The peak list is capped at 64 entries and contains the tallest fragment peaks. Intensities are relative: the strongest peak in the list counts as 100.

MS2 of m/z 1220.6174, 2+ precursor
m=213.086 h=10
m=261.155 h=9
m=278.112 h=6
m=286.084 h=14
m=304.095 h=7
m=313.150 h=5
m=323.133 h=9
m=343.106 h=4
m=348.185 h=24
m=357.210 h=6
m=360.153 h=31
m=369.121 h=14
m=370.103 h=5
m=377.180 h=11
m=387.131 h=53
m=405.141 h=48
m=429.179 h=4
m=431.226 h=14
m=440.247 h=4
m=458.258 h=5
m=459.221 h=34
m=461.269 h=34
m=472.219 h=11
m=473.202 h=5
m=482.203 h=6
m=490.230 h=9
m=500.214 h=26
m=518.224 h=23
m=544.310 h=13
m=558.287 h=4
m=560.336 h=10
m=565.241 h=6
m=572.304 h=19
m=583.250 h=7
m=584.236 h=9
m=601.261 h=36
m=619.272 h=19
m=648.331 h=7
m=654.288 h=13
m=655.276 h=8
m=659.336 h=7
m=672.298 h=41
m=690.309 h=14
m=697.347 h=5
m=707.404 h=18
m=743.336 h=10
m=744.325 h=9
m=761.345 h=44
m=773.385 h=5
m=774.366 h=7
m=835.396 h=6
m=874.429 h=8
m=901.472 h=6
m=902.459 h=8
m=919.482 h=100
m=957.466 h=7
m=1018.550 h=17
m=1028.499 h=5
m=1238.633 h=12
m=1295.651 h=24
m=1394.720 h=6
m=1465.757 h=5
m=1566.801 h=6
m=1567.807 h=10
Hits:
  (+42.01)-M(+15.99)NTITAAITAVGGYVPDFVLSNK	99%
Mods: acetylation on the N-terminus and oxidation on M1 | Molecular formula: C109H174N26O35S | Share of listed intensity explained: 83% | Bonds covered: 18 of 22 | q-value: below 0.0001 | Precursor neutral mass: 2439.220 Da
Explained peaks: 261.155 [y2], 348.185 [y3], 461.269 [y4], 560.336 [y5], 707.404 [y6], 919.482 [y8], 1018.550 [y9], 1238.633 [y11], 1295.651 [y12], 648.331 [y12²⁺], 1394.720 [y13], 1465.757 [y14], 1566.801 [y15], 304.095 [b2], 405.141 [b3], 518.224 [b4], 619.272 [b5], 690.309 [b6], 761.345 [b7], 874.429 [b8], 901.472 [y8-H2O], 902.459 [y8-NH3], 286.084 [b2-H2O], 387.131 [b3-H2O], 500.214 [b4-H2O], 601.261 [b5-H2O], 672.298 [b6-H2O], 697.347 [b7-CH4SO], 743.336 [b7-H2O], 744.325 [b7-NH3], 957.466 [b9-H2O], 1028.499 [b10-H2O], 490.230 [a4], 213.086 [int PD], 278.112 [int GGY], 357.210 [int ITAA], 360.153 [int PDF], 377.180 [int VGGY], 459.221 [int VPDF], 572.304 [int PDFVL], 659.336 [int PDFVLS], 1567.807 [y15 isotope]

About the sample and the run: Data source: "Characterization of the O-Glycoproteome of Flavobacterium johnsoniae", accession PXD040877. The sample was sourced from Flavobacterium johnsoniae UW101. Recorded for this sample: strain: UW101; material: soluble fraction; extract: SDS-PAGE gel bands, trypsin digest. Digestion enzyme: trypsin. Data were collected on Orbitrap Fusion Lumos.